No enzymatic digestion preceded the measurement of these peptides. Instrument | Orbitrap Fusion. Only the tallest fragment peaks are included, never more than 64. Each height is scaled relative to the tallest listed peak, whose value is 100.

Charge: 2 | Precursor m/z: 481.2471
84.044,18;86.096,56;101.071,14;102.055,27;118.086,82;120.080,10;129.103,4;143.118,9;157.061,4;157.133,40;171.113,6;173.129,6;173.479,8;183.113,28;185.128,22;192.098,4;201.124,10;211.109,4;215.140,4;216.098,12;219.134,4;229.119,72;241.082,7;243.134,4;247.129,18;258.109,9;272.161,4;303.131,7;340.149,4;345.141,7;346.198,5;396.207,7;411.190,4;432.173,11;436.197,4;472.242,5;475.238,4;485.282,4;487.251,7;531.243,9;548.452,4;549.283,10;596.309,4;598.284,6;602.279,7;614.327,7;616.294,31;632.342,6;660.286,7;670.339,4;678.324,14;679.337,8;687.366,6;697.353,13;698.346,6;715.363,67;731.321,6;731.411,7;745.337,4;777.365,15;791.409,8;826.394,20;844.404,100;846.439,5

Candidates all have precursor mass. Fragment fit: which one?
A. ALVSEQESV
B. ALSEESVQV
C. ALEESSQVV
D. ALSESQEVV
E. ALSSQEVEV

Answer: E
Matching the b and y ions to the spectrum gives 4 for A, 5 for B, 5 for C, 8 for D and 11 for E.

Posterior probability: 99%
Ions assigned: 84.044 = imm(E-H2O), 86.096 = imm(L/I), 101.071 = imm(Q), 102.055 = imm(E), 118.086 = y1, 157.133 = a2, 173.129 = int LS-CO, 183.113 = int LS-H2O, 185.128 = b2, 201.124 = int LS, 216.098 = int SQ, 229.119 = y2-H2O, 247.129 = y2, 258.109 = int QE, 272.161 = b3, 303.131 = int SSQ, 345.141 = int SQE, 346.198 = y3, 432.173 = int SSQE, 472.242 = parent-H2O 2+, 475.238 = y4, 487.251 = b5, 598.284 = b6-H2O, 616.294 = b6, 687.366 = a7, 697.353 = b7-H2O, 715.363 = b7, 777.365 = y7, 826.394 = b8-H2O, 844.404 = b8